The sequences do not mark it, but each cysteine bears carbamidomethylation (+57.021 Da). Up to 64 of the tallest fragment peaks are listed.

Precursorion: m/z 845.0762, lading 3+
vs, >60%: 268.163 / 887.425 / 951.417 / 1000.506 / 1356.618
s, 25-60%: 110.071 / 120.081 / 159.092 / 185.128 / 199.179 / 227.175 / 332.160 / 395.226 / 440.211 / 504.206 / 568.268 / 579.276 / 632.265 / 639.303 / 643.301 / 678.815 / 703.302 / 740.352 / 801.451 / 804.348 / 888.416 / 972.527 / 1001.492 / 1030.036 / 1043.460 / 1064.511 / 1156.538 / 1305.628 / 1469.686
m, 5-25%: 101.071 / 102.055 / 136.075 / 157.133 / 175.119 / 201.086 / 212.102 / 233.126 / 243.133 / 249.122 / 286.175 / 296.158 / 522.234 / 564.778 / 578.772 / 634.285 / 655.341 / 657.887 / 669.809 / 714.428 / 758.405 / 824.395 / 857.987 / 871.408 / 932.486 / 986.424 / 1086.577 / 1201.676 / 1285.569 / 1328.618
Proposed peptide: ER[+10.0083]VPYTDDGLEAIIFTAQGDM[+15.9949]R[+10.0083]
Confidence: near certain
Calculated monoisotopic mass: 2532.2069 Da | Bond coverage: 17 of 21 | Residues the ladder does not order: E1-R2, P4-Y5, T6-D7, G19-D20
Annotation: 101.071 (Q immonium); 102.055 (a1); 120.081 (F immonium); 136.075 (Y immonium); 185.128 (y1); 199.179 (internal II-CO); 201.086 (internal EA); 227.175 (internal II); 243.133 (internal LE); 249.122 (internal FT); 268.163 (a2); 296.158 (b2); 332.160 (y2); 395.226 (b3); 440.211 (y4-CH4SO); 504.206 (y4); 522.234 (b9^2); 568.268 (y5-CH4SO); 578.772 (b10^2); 632.265 (y5); 634.285 (b11-H2O^2); 639.303 (y6-CH4SO); 643.301 (b11^2); 655.341 (b5); 669.809 (b12-H2O^2); 678.815 (b12^2); 703.302 (y6); 740.352 (y7-CH4SO); 804.348 (y7); 871.408 (b7); 887.425 (y8-CH4SO); 951.417 (y8); 986.424 (b8); 1000.506 (y9-CH4SO); 1043.460 (b9); 1064.511 (y9); 1156.538 (b10); 1285.569 (b11); 1356.618 (b12); 1469.686 (b13)

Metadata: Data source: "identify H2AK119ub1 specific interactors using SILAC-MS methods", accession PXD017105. Taxon: Homo sapiens. The sample: strain: HEK293T; material: nuclear extract pull-down; extract: mononucleosome pull-down, in-gel digest; bait: H2AK119ub1 mononucleosome and unmodified H2A mononucleosome mixed. Proteolytic enzyme: trypsin. Acquired on Q Exactive with HCD.